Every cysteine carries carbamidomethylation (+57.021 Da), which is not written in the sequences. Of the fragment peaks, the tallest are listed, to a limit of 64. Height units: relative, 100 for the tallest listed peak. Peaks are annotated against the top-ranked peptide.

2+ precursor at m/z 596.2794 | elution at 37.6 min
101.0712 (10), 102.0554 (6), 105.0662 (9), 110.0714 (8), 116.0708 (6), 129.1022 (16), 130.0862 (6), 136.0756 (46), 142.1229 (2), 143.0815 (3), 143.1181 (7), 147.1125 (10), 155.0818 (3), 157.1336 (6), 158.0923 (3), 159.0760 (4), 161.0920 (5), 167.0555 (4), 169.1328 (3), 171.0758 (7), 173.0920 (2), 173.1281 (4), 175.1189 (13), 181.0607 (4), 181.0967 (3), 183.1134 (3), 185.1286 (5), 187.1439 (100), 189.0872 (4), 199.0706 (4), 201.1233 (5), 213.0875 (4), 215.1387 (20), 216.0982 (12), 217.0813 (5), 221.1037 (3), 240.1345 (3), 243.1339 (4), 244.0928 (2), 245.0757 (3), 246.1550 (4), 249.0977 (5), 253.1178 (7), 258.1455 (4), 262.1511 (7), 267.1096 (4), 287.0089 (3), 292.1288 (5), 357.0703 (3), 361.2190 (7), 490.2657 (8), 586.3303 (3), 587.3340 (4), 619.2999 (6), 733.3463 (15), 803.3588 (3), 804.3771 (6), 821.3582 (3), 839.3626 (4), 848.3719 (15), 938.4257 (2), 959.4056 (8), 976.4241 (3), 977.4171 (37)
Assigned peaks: 187.1439 [a2] | 977.4171 [y8] | 215.1387 [b2] | 733.3463 [y6] | 848.3719 [y7] | 175.1189 [y1] | 216.0982 [int NE-CO] | 959.4056 [y8-H2O] | 490.2657 [y4] | 262.1511 [y2] | 361.2190 [y3] | 102.0554 [imm(E)] | 619.2999 [y5] | 217.0813 [int ED-CO] | 243.1339 [int LE] | 245.0757 [int ED] | 158.0923 [y1-NH3] | 244.0928 [int NE]
Ranking:
1. TLEDNEEVSR | confident, 99%
Modifications: none
Formula: C47H78N14O22
Monoisotopic mass: 1190.5415 Da
Error: +2.3 ppm
Backbone bonds with an ion: 8 of 9
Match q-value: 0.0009
Observed mass: 1190.544 Da
Residues whose order the peaks leave open: T1-L2

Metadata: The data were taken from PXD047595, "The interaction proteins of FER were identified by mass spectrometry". Sampled organism(s): Arabidopsis thaliana. Bead-bound IP proteins denatured in GdmCl, filter-aided (10 kDa) trypsin digestion, C18 StageTip desalting; nano-LC C18 90 min gradient on Q Exactive Plus, top-20 DDA HCD. Digestion protease: trypsin. Acquisition: HCD on Q Exactive Plus.